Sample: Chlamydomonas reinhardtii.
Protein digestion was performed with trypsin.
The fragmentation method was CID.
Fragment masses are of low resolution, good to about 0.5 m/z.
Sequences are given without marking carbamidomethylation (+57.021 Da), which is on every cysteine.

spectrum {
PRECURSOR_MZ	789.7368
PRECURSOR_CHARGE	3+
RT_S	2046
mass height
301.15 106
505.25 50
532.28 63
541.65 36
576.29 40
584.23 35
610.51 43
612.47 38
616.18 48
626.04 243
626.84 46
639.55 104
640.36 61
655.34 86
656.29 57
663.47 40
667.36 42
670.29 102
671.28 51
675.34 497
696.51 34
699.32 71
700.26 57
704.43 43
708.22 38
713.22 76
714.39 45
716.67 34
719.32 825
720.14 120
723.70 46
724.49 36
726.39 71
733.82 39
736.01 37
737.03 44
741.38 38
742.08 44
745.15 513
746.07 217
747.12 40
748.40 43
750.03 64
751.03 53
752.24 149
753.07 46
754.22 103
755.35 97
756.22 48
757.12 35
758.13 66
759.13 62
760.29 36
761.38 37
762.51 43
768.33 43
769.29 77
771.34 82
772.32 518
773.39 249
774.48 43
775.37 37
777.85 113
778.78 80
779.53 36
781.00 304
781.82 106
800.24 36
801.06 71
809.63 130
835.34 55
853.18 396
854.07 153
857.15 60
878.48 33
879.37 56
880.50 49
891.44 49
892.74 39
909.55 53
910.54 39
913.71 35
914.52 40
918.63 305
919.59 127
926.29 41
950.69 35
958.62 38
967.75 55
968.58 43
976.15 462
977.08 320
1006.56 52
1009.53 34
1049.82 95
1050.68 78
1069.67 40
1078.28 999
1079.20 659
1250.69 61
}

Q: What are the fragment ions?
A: 532.28 is b5; 655.34 is y6; 670.29 is b19³⁺; 719.32 is y20³⁺; 745.15 is y14²⁺; 752.24 is y21³⁺; 809.63 is y15²⁺; 853.18 is y16²⁺; 879.37 is b8; 918.63 is y17²⁺; 976.15 is y18²⁺; 1049.82 is y19²⁺; 1078.28 is y20²⁺

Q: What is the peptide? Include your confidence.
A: LVGFDMSEPTAHNQGKPQAIAR
Assignment confidence: 98%